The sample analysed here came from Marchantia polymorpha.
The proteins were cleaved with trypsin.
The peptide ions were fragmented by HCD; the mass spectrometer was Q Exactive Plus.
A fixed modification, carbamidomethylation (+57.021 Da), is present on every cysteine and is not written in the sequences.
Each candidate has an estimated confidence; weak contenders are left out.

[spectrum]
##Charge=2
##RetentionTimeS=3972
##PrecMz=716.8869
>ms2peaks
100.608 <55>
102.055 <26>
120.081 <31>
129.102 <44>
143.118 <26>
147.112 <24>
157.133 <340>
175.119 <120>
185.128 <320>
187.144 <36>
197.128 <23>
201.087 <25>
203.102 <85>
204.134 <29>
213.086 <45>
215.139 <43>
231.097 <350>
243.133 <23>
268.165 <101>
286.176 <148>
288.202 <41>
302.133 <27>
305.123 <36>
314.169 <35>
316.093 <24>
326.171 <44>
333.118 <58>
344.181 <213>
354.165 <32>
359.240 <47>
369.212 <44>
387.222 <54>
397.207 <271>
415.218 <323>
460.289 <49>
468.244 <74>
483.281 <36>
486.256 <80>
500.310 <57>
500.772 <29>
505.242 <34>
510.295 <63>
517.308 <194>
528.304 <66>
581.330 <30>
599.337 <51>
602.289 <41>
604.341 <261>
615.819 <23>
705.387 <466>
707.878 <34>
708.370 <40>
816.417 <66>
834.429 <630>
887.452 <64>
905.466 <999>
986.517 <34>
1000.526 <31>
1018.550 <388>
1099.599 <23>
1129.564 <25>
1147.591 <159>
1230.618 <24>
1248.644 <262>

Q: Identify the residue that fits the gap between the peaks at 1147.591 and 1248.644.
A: Here the gap is 101.053, a match for threonine (T) with its residue mass of 101.048.

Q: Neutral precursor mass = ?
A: A neutral mass of 1431.759 Da follows from (m/z − 1.00728) × 2.

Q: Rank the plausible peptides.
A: AITELAETSGTALR, very strong, 99%

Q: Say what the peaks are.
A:
102.055 immonium E
157.133 a(2)
175.119 y(1)
185.128 b(2)
187.144 int. IT-CO
197.128 int. IT-H2O
201.087 int. AE
203.102 int. TE-CO
213.086 int. TE-H2O
215.139 int. IT
231.097 int. TE
243.133 int. EL
268.165 b(3)-H2O
286.176 b(3)
288.202 y(2)
302.133 int. AET
314.169 int. ELA
326.171 int. ITE-H2O
344.181 int. ITE
359.240 y(3)
387.222 a(4)
397.207 b(4)-H2O
415.218 b(4)
460.289 y(4)
500.310 a(5)
500.772 y(10)-H2O^2
510.295 b(5)-H2O
517.308 y(5)
528.304 b(5)
581.330 b(6)-H2O
599.337 b(6)
604.341 y(6)
615.819 y(12)-H2O^2
705.387 y(7)
707.878 precursor-H2O^2
708.370 precursor-NH3^2
816.417 y(8)-H2O
834.429 y(8)
887.452 y(9)-H2O
905.466 y(9)
1018.550 y(10)
1147.591 y(11)
1248.644 y(12)

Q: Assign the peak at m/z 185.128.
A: The peak at m/z 185.128 belongs to b(2), i.e. the first 2 residues (AI), charge 1+.

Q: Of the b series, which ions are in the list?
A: b2, b3, b4, b5 and b6.

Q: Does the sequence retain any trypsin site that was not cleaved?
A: It has none.

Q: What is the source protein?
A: glycerol-3-phosphate 1-O-acyltransferase (AXG93_2402s1280, A0A176VTE1), residues 78 to 91 (other genes whose proteins hold it: 1).